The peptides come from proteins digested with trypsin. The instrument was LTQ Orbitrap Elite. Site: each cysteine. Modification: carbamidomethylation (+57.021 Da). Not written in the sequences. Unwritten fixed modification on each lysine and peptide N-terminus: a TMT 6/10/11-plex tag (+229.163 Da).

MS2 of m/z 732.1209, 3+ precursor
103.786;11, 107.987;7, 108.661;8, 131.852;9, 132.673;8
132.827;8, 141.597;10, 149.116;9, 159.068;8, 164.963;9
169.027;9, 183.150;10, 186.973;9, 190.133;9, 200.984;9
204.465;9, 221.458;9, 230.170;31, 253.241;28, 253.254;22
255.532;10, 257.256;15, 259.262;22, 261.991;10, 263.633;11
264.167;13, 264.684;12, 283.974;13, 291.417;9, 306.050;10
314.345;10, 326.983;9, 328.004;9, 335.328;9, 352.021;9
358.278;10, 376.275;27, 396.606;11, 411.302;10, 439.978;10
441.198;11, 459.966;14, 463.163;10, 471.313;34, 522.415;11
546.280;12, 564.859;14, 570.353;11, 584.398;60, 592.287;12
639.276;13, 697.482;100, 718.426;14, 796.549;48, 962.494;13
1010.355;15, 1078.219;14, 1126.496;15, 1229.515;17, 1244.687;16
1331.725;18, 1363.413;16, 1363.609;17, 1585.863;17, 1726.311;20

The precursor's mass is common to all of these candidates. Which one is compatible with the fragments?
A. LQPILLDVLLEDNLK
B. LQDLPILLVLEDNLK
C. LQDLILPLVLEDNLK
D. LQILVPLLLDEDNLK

Chosen: D (LQILVPLLLDEDNLK). Match counts for b and y ions: 3 for A, 3 for B, 3 for C and 7 for D.

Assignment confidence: very high, 99%
Ions assigned: y1 = 376.275, y4 = 718.426, y6 = 962.494, b2 = 471.313, b3 = 584.398, b4 = 697.482, b5 = 796.549, cleaved tag = 230.170